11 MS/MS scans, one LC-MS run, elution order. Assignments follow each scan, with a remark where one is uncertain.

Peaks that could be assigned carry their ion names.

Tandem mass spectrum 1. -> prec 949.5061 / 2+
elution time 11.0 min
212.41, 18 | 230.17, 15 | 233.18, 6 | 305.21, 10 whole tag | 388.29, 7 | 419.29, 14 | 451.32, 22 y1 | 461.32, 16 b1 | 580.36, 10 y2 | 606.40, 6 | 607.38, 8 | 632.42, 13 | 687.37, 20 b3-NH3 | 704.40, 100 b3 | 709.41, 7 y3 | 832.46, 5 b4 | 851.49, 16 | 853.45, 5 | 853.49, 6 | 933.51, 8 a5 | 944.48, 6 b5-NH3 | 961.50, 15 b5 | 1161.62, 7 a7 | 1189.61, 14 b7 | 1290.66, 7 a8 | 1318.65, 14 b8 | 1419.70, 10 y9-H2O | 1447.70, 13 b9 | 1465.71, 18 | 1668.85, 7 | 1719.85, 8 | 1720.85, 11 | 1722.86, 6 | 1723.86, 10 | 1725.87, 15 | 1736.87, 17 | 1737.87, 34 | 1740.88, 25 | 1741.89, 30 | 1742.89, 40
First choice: (tmtpro)-RQDQEVEEEK(tmtpro)
Confidence: confident
Alternative assignments: nothing close
Modifications: a TMTpro tag on the N-terminus and a TMTpro tag on K10
Intensity explained: 46%
Bond coverage: 7 of 9

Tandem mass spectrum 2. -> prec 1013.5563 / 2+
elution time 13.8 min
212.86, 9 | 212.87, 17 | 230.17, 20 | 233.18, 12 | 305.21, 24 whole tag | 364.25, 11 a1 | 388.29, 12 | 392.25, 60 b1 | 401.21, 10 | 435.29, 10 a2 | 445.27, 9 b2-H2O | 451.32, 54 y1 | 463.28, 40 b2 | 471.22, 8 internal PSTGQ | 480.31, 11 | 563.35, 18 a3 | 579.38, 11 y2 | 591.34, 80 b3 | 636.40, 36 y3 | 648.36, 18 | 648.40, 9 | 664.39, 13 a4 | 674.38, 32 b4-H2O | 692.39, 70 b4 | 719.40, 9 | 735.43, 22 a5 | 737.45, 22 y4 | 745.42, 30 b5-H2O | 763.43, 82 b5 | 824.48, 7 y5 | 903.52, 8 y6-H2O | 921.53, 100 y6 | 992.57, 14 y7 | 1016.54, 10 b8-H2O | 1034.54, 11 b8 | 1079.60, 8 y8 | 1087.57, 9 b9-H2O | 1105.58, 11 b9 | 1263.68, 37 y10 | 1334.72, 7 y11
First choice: (tmtpro)-SAQTAPSSAPSTGQK(tmtpro)
Confidence: confident
Alternative assignments: nothing close
Modifications: a TMTpro tag on the N-terminus and a TMTpro tag on K15
Intensity explained: 87%
Bond coverage: 13 of 14

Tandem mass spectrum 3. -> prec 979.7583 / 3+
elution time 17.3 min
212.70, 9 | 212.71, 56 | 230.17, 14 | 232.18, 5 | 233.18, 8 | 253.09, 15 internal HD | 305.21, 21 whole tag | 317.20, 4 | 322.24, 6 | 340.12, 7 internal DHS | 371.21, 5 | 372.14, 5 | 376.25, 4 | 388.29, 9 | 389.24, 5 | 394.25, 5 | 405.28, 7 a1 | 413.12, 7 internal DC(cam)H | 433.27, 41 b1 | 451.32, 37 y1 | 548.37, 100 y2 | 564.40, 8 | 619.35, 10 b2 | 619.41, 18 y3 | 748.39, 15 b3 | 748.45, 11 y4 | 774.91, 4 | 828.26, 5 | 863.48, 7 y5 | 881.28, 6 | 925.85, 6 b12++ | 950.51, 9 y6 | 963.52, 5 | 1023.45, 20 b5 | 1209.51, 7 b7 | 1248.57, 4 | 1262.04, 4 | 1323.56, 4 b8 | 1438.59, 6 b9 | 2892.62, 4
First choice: (tmtpro)-QWEC(cam)DGENDC(cam)HDHSDEAPK(tmtpro)
Confidence: confident
Alternative assignments: nothing close
Modifications: a TMTpro tag on the N-terminus, carbamidomethylation on C4, carbamidomethylation on C10 and a TMTpro tag on K19
Intensity explained: 67%
Bond coverage: 14 of 18

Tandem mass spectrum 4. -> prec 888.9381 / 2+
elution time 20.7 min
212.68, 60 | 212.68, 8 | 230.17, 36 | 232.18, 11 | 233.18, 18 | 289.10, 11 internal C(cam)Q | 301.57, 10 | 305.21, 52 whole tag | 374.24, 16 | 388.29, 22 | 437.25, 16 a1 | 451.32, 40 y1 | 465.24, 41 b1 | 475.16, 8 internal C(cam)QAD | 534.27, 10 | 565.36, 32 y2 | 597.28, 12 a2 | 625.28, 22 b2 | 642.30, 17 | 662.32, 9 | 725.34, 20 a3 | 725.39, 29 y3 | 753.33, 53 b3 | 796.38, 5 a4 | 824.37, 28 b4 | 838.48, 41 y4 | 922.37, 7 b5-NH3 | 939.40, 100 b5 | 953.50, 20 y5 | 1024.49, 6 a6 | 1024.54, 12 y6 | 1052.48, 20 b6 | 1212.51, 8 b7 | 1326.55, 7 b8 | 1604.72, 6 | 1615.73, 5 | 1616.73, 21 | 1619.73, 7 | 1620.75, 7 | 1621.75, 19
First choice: (tmtpro)-C(cam)C(cam)QADLC(cam)NK(tmtpro)
Confidence: confident
Alternative assignments: nothing close
Modifications: a TMTpro tag on the N-terminus, carbamidomethylation on C1, carbamidomethylation on C2, carbamidomethylation on C7 and a TMTpro tag on K9
Intensity explained: 68%
Bond coverage: 8 of 8

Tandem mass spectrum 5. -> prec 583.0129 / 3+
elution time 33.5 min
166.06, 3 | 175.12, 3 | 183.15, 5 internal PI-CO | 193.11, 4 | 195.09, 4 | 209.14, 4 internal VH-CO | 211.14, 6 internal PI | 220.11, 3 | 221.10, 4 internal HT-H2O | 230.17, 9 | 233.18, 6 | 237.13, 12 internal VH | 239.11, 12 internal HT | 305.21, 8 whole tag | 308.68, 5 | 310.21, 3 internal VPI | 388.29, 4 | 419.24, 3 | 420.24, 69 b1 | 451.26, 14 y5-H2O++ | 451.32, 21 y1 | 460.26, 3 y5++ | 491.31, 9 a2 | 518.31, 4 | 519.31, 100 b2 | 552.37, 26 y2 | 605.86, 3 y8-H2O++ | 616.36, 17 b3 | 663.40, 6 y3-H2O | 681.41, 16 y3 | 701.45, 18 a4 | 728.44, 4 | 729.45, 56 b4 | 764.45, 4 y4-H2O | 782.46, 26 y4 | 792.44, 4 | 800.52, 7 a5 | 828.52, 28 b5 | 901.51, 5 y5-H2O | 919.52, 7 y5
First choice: (tmtpro)-DVPIVHTETK(tmtpro)
Confidence: confident
Alternative assignments: nothing close
Modifications: a TMTpro tag on the N-terminus and a TMTpro tag on K10
Intensity explained: 90%
Bond coverage: 9 of 9

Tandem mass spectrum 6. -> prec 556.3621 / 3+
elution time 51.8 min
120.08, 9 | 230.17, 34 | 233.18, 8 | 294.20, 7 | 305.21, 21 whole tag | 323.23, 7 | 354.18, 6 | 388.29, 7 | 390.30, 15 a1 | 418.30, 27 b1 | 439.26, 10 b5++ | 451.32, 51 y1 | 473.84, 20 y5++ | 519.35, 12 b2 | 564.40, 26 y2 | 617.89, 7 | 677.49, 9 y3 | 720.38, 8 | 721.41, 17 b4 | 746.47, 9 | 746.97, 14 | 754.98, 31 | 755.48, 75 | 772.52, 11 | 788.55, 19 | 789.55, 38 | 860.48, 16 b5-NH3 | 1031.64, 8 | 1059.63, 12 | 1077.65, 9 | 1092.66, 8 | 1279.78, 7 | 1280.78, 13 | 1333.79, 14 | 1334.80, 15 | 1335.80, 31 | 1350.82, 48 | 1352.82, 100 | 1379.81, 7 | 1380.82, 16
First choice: (tmtpro)-ITSDRLLIK(tmtpro)
Confidence: confident
Alternative assignments: nothing close
Modifications: a TMTpro tag on the N-terminus and a TMTpro tag on K9
Intensity explained: 28%
Bond coverage: 7 of 8

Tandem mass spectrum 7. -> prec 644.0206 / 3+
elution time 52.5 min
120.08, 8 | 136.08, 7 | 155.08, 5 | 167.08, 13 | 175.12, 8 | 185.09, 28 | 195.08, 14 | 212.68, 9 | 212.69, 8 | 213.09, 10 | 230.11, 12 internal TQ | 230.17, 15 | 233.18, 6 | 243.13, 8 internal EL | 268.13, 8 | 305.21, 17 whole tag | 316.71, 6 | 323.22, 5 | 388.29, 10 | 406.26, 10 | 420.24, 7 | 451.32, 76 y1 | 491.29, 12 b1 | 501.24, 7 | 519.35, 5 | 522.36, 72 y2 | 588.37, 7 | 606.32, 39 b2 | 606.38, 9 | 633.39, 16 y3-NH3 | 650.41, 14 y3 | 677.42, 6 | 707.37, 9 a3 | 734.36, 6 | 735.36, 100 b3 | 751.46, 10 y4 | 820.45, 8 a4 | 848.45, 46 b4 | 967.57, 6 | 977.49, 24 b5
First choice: (tmtpro)-WDELETTTQAK(tmtpro)
Confidence: confident
Alternative assignments: nothing close
Modifications: a TMTpro tag on the N-terminus and a TMTpro tag on K11
Intensity explained: 67%
Bond coverage: 9 of 10

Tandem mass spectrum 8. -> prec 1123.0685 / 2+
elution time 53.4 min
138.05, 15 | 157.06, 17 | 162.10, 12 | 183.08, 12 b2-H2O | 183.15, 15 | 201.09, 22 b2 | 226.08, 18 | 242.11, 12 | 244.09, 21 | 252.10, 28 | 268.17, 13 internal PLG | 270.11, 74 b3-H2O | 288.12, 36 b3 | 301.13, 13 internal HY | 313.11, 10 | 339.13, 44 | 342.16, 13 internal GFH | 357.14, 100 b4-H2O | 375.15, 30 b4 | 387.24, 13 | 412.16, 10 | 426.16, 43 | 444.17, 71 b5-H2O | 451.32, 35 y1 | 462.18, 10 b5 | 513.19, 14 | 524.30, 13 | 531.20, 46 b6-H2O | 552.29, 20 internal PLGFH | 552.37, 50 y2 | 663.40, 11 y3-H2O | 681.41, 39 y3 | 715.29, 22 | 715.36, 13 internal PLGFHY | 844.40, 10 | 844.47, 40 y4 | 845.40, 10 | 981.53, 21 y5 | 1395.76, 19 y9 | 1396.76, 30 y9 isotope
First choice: (ac)-ASSSSSTTVPLGFHYETK(tmtpro)
Confidence: confident
Alternative assignments: nothing close
Modifications: acetylation on the N-terminus and a TMTpro tag on K18
Intensity explained: 69%
Bond coverage: 10 of 17

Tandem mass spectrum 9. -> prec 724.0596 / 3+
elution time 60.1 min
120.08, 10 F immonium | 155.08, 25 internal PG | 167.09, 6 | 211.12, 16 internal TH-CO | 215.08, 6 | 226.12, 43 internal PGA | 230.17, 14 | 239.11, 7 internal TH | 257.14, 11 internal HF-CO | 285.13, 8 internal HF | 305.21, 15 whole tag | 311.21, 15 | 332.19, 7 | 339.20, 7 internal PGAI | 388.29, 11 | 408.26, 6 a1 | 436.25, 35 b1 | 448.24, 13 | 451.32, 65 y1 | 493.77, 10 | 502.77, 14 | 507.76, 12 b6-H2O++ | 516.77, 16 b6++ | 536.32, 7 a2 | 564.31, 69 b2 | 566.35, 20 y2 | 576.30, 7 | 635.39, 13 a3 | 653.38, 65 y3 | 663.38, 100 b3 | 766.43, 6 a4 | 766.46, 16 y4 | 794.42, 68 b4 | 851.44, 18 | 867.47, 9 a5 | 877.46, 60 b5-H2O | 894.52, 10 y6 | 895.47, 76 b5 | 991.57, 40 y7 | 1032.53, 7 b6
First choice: (tmtpro)-MQVMTHFPGAISDK(tmtpro)
Confidence: confident
Alternative assignments: nothing close
Modifications: a TMTpro tag on the N-terminus and a TMTpro tag on K14
Intensity explained: 87%
Bond coverage: 12 of 13

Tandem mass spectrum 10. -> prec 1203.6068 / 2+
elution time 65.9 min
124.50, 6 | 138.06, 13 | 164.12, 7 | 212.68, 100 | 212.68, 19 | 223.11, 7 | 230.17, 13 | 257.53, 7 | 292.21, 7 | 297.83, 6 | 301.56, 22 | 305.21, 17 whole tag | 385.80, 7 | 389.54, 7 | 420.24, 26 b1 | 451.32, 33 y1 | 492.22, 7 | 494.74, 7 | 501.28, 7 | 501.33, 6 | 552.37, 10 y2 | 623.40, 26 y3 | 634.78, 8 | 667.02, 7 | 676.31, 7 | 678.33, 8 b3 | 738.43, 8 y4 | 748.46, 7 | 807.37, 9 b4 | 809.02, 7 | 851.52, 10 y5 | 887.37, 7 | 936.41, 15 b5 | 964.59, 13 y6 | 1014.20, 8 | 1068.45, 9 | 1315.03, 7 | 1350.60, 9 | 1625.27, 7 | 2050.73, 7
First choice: (tmtpro)-DEEEEMM(ox)EVLLDATK(tmtpro)
Confidence: tentative
Alternative assignments: (tmtpro)-DEEEEM(ox)MEVLLDATK(tmtpro) (tentative)
The doubt is over which residue is modified.

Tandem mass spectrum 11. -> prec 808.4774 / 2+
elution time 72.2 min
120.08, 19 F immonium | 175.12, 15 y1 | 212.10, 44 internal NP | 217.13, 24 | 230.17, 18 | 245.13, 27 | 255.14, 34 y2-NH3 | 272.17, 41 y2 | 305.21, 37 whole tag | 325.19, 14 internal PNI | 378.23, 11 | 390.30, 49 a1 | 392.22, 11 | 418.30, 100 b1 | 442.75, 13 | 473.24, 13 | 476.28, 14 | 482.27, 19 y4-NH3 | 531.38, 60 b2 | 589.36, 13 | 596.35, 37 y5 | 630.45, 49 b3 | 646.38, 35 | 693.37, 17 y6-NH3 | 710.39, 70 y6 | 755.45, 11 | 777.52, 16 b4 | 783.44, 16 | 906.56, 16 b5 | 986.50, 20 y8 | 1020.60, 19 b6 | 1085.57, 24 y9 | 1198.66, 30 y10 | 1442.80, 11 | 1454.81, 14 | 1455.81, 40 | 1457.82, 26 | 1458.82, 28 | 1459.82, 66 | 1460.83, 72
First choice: (tmtpro)-LIVFENPNIPR
Confidence: confident
Alternative assignments: nothing close
Modifications: a TMTpro tag on the N-terminus
Intensity explained: 61%
Bond coverage: 8 of 10

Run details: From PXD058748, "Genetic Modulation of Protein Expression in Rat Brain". Organism(s): Rattus norvegicus. Experimental condition: material: whole brain. The proteins were cleaved with trypsin. For these measurements the instrument was Orbitrap Fusion and fragmentation was done by HCD.